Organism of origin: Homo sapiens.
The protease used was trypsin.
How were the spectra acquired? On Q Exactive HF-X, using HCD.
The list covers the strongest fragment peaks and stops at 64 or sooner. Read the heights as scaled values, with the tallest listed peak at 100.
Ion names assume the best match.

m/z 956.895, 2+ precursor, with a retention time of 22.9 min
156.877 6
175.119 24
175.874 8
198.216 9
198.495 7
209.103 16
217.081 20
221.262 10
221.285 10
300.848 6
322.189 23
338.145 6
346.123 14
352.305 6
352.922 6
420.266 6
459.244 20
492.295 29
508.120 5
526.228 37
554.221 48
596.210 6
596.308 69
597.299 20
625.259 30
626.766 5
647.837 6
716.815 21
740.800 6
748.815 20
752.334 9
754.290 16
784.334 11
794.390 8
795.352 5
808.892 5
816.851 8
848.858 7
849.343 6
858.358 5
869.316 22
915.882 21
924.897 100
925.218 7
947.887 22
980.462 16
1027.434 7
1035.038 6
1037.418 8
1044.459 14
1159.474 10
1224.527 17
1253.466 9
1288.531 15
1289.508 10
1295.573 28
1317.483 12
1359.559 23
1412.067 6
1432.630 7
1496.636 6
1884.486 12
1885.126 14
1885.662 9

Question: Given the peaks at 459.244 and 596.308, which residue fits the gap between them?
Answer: Gap: 137.064 | Match: histidine (H) | Residue mass: 137.059

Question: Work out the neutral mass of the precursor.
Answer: 1911.775 Da, which is the difference m/z − 1.00728 multiplied by 2.

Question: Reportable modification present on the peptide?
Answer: Yep: oxidation on M11.

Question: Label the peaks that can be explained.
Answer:
| m/z | ion |
|---|---|
| 175.119 | y1+ +R |
| 322.189 | y2+ +F |
| 459.244 | y3+ +H |
| 596.308 | y4+ +H |
| 858.358 | y6+ +M[Oxidation]D |
| 1044.459 | y8+ +SV |
| 1159.474 | y9+ +D |
| 1288.531 | y10+ +E |
| 1359.559 | y11+ +A |
| 1496.636 | y12+ +H |
| 748.815 | y12++ |
| 784.334 | y13++ +A |
| 848.858 | y14++ +E |
| 217.081 | b2+ +SE |
| 346.123 | b3+ +E |
| 554.221 | b5+ +AH |
| 625.259 | b6+ +A |
| 754.290 | b7+ +E |
| 869.316 | b8+ +D |
| 1317.483 | b12+ |
| 980.462 | y8-CH4SO+ |
| 1027.434 | y8-NH3+ |
| 1224.527 | y10-CH4SO+ |
| 1295.573 | y11-CH4SO+ |
| 1432.630 | y12-CH4SO+ |
| 716.815 | y12-CH4SO++ |
| 752.334 | y13-CH4SO++ |
| 816.851 | y14-CH4SO++ |
| 1037.418 | b10-H2O+ |
| 924.897 | parent-CH4SO++ |
| 947.887 | parent-H2O++ |
| 209.103 | internal AH |
| 338.145 | internal EAH |

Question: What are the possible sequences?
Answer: SEEAHAEDSVM[Oxidation]DHHFR - 99%

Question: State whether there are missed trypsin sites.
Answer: Missed cleavages: none.